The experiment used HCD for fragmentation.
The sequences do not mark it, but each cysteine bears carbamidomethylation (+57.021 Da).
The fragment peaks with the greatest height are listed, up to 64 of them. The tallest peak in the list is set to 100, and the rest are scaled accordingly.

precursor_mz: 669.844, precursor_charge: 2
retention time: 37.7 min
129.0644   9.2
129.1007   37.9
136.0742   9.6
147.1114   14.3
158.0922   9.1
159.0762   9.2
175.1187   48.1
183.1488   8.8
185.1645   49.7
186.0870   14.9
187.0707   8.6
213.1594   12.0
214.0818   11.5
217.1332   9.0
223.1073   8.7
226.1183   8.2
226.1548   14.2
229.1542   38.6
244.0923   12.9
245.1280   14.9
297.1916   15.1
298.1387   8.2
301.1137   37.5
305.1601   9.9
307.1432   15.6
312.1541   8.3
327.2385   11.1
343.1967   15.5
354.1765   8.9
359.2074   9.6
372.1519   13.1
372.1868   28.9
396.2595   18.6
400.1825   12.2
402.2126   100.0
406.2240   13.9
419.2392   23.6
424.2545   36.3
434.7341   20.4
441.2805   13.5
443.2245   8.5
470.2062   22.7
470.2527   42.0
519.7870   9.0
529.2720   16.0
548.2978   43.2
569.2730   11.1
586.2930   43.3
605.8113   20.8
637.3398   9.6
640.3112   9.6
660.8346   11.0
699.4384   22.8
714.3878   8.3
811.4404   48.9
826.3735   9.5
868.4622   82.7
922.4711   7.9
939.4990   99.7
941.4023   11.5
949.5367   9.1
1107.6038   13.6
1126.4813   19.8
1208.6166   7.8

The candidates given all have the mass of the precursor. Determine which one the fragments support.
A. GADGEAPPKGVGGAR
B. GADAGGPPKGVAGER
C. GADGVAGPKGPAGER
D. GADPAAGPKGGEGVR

Choice C, GADGVAGPKGPAGER. Ion types: b and y; matched: 7 for A, 6 for B, 17 for C and 5 for D.

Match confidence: very strong
What each peak is: [(939.4990, "y10"), (868.4622, "y9"), (811.4404, "y8"), (175.1187, "y1"), (586.2930, "y6"), (548.2978, "y12²⁺"), (470.2527, "y10²⁺"), (301.1137, "b4"), (372.1868, "a5"), (605.8113, "y13²⁺"), (434.7341, "y9²⁺"), (529.2720, "y5"), (226.1548, "int. PK"), (406.2240, "y8²⁺"), (244.0923, "b3"), (400.1825, "b5"), (660.8346, "parent-H2O²⁺"), (159.0762, "int. AD-CO"), (129.0644, "b2"), (158.0922, "y1-NH3"), (519.7870, "y11²⁺"), (187.0707, "int. AD"), (714.3878, "y7"), (226.1183, "int. AGP"), (922.4711, "y10-NH3")]